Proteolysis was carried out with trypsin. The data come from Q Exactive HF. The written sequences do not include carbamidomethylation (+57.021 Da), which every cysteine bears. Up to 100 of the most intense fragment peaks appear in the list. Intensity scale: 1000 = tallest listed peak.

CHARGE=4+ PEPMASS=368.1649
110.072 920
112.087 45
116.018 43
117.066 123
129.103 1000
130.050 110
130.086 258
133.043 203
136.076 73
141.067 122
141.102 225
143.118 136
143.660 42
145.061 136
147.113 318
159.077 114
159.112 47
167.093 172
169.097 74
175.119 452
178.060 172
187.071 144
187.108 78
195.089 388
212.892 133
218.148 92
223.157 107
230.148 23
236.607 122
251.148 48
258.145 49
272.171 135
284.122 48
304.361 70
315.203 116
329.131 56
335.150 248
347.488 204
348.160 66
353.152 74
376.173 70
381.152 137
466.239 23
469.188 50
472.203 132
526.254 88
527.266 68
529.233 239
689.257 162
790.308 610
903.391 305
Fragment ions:
y(1) +R: 175.12
y(2) +C: 335.15
y(3) +H: 472.20
y(3) 2+: 236.61
y(4) +G: 529.23
y(5) +C: 689.26
y(6) +T: 790.31
y(7) +I: 903.39
y(8) 3+ +H: 347.49
b(2) +VS: 187.11
b(2)-H2O: 169.10
a(2): 159.11
int SG-CO: 117.07
int SG: 145.06
int GE-CO: 159.08
int GH-CO: 167.09
int GE: 187.07
int GH: 195.09
int HI-CO: 223.16
int HI: 251.15
int GEGH: 381.15
imm(H): 110.07
imm(R-NH3): 112.09
imm(C(cam)): 133.04
Shortlist:
- VSGEGHITCGHCR: near certain, 99%
Molecular formula: C57H92N22O20S2; Monoisotopic mass: 1468.6300 Da; Share of listed intensity explained: 59%; Protein: L-threonine 3-dehydrogenase (tdh, Q8XEJ1); Organism: Escherichia coli; Observed mass: 1468.630 Da; Residues the ladder does not order: V1-S2, G3-G5